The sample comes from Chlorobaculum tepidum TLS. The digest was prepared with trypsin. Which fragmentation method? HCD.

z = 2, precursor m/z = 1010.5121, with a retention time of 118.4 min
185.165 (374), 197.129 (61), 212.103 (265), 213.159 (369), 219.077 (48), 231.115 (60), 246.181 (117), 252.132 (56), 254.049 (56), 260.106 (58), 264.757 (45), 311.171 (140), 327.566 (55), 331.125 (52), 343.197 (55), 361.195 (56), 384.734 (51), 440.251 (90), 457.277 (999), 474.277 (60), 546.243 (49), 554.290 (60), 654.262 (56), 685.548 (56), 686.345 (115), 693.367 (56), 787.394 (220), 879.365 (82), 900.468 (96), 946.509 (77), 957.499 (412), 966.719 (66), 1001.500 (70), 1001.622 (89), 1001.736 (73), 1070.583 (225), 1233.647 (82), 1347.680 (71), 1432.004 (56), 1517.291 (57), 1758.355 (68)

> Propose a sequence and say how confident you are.
LVMAGSNNYLGLTNDPNVK, 99%

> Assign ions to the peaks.
185.17 -> a2, 212.10 -> int(PN), 213.16 -> b2, 231.12 -> int(VM), 246.18 -> y2, 260.11 -> int(MAG), 311.17 -> int(PNV), 331.13 -> int(TND), 343.20 -> y3-NH3, 440.25 -> y4-NH3, 457.28 -> y4, 554.29 -> y5-H2O, 686.35 -> y6, 787.39 -> y7, 900.47 -> y8, 957.50 -> y9, 1001.50 -> p-H2O^2+, 1070.58 -> y10, 1347.68 -> y12

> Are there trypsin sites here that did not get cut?
No site was missed.

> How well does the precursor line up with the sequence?
Calculation gives m/z 1010.5120, hence an error of +0.1 ppm.

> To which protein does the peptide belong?
8-amino-7-oxononanoate synthase (bioF-1, Q8KB43), residues 59 to 77.